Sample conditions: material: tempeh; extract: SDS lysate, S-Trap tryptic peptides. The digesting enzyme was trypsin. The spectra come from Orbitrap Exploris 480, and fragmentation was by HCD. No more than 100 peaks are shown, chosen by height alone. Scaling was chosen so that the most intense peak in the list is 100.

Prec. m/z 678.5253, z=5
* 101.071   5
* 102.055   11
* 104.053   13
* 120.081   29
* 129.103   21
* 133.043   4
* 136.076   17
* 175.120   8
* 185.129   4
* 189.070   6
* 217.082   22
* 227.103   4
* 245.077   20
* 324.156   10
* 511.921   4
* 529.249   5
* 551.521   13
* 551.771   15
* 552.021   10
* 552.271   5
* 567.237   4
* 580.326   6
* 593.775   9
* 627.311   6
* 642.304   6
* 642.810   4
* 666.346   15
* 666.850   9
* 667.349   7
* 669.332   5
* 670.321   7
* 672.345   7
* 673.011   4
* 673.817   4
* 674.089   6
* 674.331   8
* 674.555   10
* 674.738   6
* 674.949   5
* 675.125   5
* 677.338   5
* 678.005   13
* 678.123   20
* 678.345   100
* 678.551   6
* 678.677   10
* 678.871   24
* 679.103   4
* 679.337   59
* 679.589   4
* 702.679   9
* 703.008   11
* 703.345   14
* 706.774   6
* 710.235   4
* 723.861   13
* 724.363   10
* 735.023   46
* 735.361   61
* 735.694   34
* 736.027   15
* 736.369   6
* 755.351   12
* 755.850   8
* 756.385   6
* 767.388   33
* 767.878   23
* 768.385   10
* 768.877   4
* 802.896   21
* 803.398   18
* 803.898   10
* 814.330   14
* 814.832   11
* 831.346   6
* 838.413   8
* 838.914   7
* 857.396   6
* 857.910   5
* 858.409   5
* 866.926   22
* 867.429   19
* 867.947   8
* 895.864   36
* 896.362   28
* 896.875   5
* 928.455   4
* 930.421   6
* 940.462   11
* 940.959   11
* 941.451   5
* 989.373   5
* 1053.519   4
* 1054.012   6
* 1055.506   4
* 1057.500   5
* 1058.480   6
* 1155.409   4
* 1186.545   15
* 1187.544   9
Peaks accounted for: 175.120 (y1 +R), 580.326 (y10²⁺), 666.346 (y12²⁺ +GD), 723.861 (y13²⁺ +D), 767.388 (y14²⁺ +S), 511.921 (y14³⁺), 802.896 (y15²⁺ +A), 838.413 (y16²⁺ +A), 866.926 (y17²⁺ +G), 940.462 (y18²⁺ +F), 627.311 (y18³⁺), 670.321 (y19³⁺ +E), 1053.519 (y20²⁺ +P), 702.679 (y20³⁺), 735.023 (y21³⁺ +P), 189.070 (b2 +MG), 928.455 (b9), 1057.500 (b10 +E), 529.249 (b10²⁺), 1186.545 (b11 +E), 593.775 (b11²⁺), 642.304 (b12²⁺ +P), 755.351 (b14²⁺ +PE), 857.396 (b16²⁺ +FG), 857.910 (y17-H2O²⁺), 675.125 (prec-NH3⁵⁺), 217.082 (internal SE), 227.103 (internal EP), 324.156 (internal EPP), 101.071 (Imm-Q), 102.055 (Imm-E), 104.053 (Imm-M), 120.081 (Imm-F), 642.810 (b12²⁺ 13C), 666.850 (y12²⁺ 13C), 667.349 (y12²⁺ 13C2), 703.008 (y20³⁺ 13C), 703.345 (y20³⁺ 13C2), 724.363 (y13²⁺ 13C), 735.361 (y21³⁺ 13C), 735.694 (y21³⁺ 13C2), 736.027 (y21³⁺ 13C3), 755.850 (b14²⁺ 13C), 803.398 (y15²⁺ 13C), 803.898 (y15²⁺ 13C2), 838.914 (y16²⁺ 13C), 858.409 (y17-H2O²⁺ 13C), 867.429 (y17²⁺ 13C), 940.959 (y18²⁺ 13C), 1054.012 (y20²⁺ 13C), 1187.544 (b11 13C)
Peptide: MGLGKSEPQEEPPEFGAASDGDADRNMVLGKR
Confidence in the match: firm
Modifications: none; Formula: C141H226N42O51S2; Monoisotopic mass: 3387.5824 Da; Mass error: +2.3 ppm; Backbone bonds with an ion: 15 of 31